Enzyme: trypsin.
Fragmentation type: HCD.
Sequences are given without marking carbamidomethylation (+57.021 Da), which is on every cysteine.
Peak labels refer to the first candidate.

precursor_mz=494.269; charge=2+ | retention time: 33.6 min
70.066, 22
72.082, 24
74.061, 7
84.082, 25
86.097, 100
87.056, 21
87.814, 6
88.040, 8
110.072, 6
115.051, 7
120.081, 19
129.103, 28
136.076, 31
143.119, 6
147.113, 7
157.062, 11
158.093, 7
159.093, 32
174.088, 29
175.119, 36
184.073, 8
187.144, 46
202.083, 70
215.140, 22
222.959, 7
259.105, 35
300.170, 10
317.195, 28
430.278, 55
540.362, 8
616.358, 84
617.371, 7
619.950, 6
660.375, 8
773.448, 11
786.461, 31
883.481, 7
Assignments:
| m/z | ion |
|---|---|
| 86.10 | imm(L/I) |
| 87.06 | a1 |
| 158.09 | y1-NH3 |
| 159.09 | imm(W) |
| 174.09 | a2 |
| 175.12 | y1 |
| 184.07 | b2-H2O |
| 202.08 | b2 |
| 259.11 | b3 |
| 300.17 | y3-NH3 |
| 317.20 | y3 |
| 430.28 | y4 |
| 616.36 | y5 |
| 786.46 | y7 |
Interpretation: NSGLWLAAR
Est. probability: 0.90
Molecular formula: C44H70N14O12
Calculated mass: 986.5298 Da
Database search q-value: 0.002